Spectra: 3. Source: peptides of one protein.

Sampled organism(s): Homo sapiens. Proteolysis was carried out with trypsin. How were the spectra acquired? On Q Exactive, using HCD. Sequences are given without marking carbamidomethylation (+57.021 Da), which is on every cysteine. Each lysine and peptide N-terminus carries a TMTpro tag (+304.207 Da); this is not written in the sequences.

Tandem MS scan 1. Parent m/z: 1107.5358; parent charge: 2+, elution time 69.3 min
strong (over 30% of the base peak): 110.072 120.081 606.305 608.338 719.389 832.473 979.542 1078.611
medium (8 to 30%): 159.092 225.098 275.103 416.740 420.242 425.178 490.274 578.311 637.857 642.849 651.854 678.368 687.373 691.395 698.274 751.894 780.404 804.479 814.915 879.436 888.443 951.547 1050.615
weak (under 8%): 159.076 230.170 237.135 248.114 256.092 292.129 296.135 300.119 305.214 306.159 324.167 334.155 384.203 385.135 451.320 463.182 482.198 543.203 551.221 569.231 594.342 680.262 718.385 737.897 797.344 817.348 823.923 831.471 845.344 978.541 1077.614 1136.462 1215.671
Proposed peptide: DGELLFVHSAEGSEFWS
Estimated probability: 99%
Peak identities:
m/z 979.542: b6
m/z 832.473: b5
m/z 110.072: imm(H)
m/z 719.389: b4
m/z 1078.611: b7
m/z 606.305: b3
m/z 120.081: imm(F)
m/z 608.338: b8^2
m/z 651.854: b9^2
m/z 420.242: b1
m/z 642.849: b9-H2O^2
m/z 225.098: int. HS
m/z 678.368: b10-H2O^2
m/z 751.894: b11^2
m/z 814.915: b13-H2O^2
m/z 951.547: a6
m/z 159.092: imm(W)
m/z 888.443: b14^2
m/z 879.436: b14-H2O^2
m/z 425.178: int. HSAE
m/z 687.373: b10^2
m/z 780.404: b12^2
m/z 804.479: a5
m/z 691.395: a4
m/z 1050.615: a7
m/z 578.311: a3
m/z 1136.462: y10
m/z 237.135: int. VH
m/z 823.923: b13^2
m/z 292.129: y2
m/z 334.155: int. FW
m/z 296.135: int. HSA
m/z 1215.671: b8
m/z 306.159: int. FW-CO
m/z 324.167: int. VHS
m/z 384.203: int. FVH
m/z 159.076: int. SA
m/z 305.214: tag ion

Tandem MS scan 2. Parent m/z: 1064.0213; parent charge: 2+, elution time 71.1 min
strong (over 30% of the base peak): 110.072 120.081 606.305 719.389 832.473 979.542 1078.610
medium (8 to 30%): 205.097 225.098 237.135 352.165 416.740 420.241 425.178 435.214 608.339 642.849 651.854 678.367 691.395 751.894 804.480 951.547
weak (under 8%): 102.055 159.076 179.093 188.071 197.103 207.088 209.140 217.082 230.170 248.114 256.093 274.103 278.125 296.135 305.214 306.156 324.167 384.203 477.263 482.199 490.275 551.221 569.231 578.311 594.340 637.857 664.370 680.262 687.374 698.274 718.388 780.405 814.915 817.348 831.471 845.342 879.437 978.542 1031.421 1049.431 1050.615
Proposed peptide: DGELLFVHSAEGSEFW
Estimated probability: 99%
Peak identities:
m/z 110.072: imm(H)
m/z 832.473: b5
m/z 979.542: b6
m/z 719.389: b4
m/z 1078.610: b7
m/z 120.081: imm(F)
m/z 606.305: b3
m/z 420.241: b1
m/z 225.098: int. HS
m/z 608.339: b8^2
m/z 651.854: b9^2
m/z 642.849: b9-H2O^2
m/z 951.547: a6
m/z 425.178: int. HSAE
m/z 691.395: a4
m/z 678.367: b10-H2O^2
m/z 804.480: a5
m/z 205.097: y1
m/z 237.135: int. VH
m/z 352.165: y2
m/z 751.894: b11^2
m/z 578.311: a3
m/z 1049.431: y9
m/z 256.093: int. EGS-H2O
m/z 207.088: int. HS-H2O
m/z 1050.615: a7
m/z 814.915: b13-H2O^2
m/z 324.167: int. VHS
m/z 296.135: int. HSA
m/z 384.203: int. FVH
m/z 780.405: b12^2
m/z 278.125: int. HSA-H2O
m/z 274.103: int. EGS
m/z 209.140: int. VH-CO
m/z 159.076: int. SA
m/z 477.263: b2
m/z 1031.421: y9-H2O
m/z 217.082: int. SE
m/z 197.103: int. HS-CO
m/z 687.374: b10^2
m/z 305.214: tag ion
m/z 879.437: b14-H2O^2
m/z 306.156: int. VHS-H2O
m/z 102.055: imm(E)

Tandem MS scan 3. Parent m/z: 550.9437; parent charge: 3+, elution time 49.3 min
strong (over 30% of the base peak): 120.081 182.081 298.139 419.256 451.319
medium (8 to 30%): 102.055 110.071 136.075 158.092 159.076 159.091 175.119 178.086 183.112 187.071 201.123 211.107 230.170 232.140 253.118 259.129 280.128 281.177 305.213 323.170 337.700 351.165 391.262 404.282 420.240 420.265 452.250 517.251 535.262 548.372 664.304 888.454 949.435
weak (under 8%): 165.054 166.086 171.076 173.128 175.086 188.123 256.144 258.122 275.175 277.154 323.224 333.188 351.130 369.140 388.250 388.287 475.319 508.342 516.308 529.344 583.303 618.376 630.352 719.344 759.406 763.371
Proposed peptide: NPWGEVEW[Oxidation]TGR
Estimated probability: 90%
Peak identities:
m/z 419.256: b1
m/z 517.251: y4-H2O
m/z 159.091: imm(W)
m/z 305.213: tag ion
m/z 175.119: y1
m/z 949.435: y8
m/z 259.129: y4-H2O^2
m/z 102.055: imm(E)
m/z 664.304: y5
m/z 391.262: a1
m/z 888.454: b5
m/z 535.262: y4
m/z 158.092: y1-NH3
m/z 232.140: y2
m/z 763.371: y6
m/z 516.308: b2
m/z 333.188: y3
m/z 759.406: b4

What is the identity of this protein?
Calpain-2 catalytic subunit (CAPN2, P17655).

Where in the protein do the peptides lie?
DGELLFVHSAEGSEFW (162-177), DGELLFVHSAEGSEFWS (162-178), NPWGEVEWTGR (286-296).

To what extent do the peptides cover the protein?
covered=28; length=700 residues; coverage=4%